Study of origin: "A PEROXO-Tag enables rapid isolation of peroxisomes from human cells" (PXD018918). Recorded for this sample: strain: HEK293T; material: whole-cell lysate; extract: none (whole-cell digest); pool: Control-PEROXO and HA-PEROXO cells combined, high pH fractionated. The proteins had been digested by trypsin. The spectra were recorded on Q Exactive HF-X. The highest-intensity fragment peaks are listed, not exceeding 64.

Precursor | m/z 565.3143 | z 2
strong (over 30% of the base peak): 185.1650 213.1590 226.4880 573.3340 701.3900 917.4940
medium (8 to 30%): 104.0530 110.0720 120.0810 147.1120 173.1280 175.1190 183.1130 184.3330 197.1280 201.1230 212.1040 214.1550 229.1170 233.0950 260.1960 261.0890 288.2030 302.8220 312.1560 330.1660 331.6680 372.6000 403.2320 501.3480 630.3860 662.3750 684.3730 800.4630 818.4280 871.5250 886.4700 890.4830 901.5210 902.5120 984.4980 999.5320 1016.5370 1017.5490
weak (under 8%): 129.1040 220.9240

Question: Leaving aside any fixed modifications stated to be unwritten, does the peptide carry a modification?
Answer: The answer is no.

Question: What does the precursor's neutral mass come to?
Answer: 1128.614 Da. Working: subtract the proton mass 1.00728 from the m/z, then multiply by 2.

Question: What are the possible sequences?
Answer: LDTVQGILDR
Match confidence: 99%

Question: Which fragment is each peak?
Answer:
175.1190 y1+
201.1230 a2+
229.1170 b2+
312.1560 b3-H2O+
330.1660 b3+
403.2320 y3+
573.3340 y5+
684.3730 y6-NH3+
701.3900 y6+
800.4630 y7+
901.5210 y8+
1016.5370 y9+
1017.5490 y9+ 13C

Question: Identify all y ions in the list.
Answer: y1, y3, y5, y6, y7, y8 and y9.

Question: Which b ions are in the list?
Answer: b2 and b3.

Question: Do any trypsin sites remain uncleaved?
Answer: None.